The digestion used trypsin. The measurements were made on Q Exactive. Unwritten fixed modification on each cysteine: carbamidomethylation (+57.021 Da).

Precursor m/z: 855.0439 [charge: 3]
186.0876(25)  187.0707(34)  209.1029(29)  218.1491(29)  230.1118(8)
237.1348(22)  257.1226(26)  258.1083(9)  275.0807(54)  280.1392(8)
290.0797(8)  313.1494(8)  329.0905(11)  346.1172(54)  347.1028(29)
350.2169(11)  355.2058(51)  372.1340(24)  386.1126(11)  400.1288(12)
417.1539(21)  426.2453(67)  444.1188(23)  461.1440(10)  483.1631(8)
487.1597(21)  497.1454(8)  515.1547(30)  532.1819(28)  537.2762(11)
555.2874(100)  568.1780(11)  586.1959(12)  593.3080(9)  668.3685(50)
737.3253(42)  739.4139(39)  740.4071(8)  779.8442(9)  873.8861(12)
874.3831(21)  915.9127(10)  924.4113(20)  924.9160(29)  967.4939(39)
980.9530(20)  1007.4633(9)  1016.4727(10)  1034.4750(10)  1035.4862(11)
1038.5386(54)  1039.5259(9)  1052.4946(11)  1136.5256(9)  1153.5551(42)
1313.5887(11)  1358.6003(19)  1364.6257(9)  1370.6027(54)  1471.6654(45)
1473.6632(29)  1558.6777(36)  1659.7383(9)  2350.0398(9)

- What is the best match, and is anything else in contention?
  * GECNAALTSTSTGCDANNAIEAHAK, probability 99%

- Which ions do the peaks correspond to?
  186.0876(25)[int. NA]  187.0707(34)[b2]  209.1029(29)[int. AH]  218.1491(29)[y2]  230.1118(8)[?]
237.1348(22)[?]  257.1226(26)[int. NAA]  258.1083(9)[?]  275.0807(54)[int. CN]  280.1392(8)[int. AHA]
290.0797(8)[int. EC]  313.1494(8)[?]  329.0905(11)[b3-H2O]  346.1172(54)[int. CNA]  347.1028(29)[b3]
350.2169(11)[?]  355.2058(51)[y3]  372.1340(24)[?]  386.1126(11)[?]  400.1288(12)[?]
417.1539(21)[int. CNAA]  426.2453(67)[y4]  444.1188(23)[b4-NH3]  461.1440(10)[b4]  483.1631(8)[?]
487.1597(21)[?]  497.1454(8)[?]  515.1547(30)[b5-NH3]  532.1819(28)[b5]  537.2762(11)[y5-H2O]
555.2874(100)[y5]  568.1780(11)[?]  586.1959(12)[b6-NH3]  593.3080(9)[?]  668.3685(50)[y6]
737.3253(42)[?]  739.4139(39)[y7]  740.4071(8)[?]  779.8442(9)[y15^2]  873.8861(12)[y17^2]
874.3831(21)[y17^2 iso1]  915.9127(10)[?]  924.4113(20)[y18^2]  924.9160(29)[y18^2 iso1]  967.4939(39)[y9]
980.9530(20)[y19^2]  1007.4633(9)[y20-H2O^2]  1016.4727(10)[y20^2]  1034.4750(10)[?]  1035.4862(11)[?]
1038.5386(54)[y10]  1039.5259(9)[?]  1052.4946(11)[?]  1136.5256(9)[y11-NH3]  1153.5551(42)[y11]
1313.5887(11)[y12]  1358.6003(19)[?]  1364.6257(9)[?]  1370.6027(54)[y13]  1471.6654(45)[y14]
1473.6632(29)[?]  1558.6777(36)[y15]  1659.7383(9)[y16]  2350.0398(9)[?]

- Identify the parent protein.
  Uncharacterized protein (PANT1444_LOCUS5623, A0A7S0E964), residues 341 to 365.

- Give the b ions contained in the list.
  b2, b3, b4 and b5.